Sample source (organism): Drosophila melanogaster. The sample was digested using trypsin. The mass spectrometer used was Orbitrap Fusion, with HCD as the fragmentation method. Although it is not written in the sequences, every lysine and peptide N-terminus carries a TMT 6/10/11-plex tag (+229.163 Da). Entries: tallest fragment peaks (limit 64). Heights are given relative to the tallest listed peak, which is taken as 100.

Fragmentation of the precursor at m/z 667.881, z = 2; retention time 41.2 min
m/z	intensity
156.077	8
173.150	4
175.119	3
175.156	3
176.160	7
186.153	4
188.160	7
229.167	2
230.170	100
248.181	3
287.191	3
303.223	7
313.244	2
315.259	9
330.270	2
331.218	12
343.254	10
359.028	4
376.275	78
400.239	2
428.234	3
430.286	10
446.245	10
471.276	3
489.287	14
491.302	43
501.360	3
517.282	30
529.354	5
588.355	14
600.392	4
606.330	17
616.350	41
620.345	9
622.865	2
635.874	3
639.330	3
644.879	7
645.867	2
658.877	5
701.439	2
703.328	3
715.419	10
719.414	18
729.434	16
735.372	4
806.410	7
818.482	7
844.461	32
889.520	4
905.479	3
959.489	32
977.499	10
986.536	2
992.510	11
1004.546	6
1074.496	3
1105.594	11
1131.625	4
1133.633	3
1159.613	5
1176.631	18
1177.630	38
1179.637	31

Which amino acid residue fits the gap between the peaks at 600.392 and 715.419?
Spacing 115.027 -> aspartate (D), residue mass 115.027.

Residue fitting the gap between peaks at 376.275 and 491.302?
The residue matching the gap of 115.027 is aspartate (D), residue mass 115.027.

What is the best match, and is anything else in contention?
ISVADEDK [99%]

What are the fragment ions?
whole tag 230.170 | y1 376.275 | y2 491.302 | b7 959.489 | b6 844.461 | y7 992.510 | b5 715.419 | b2 430.286 | b1 343.254 | a1 315.259 | y3 620.345 | y5 806.410 | precursor-H2O 2+ 658.877 | b3 529.354 | b4 600.392 | y4 735.372 | a3 501.360 | y6 905.479

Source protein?
Histone deacetylase (HDAC3, Q9VNC2), residues 408 to 415.

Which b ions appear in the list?
b1, b2, b3, b4, b5, b6 and b7.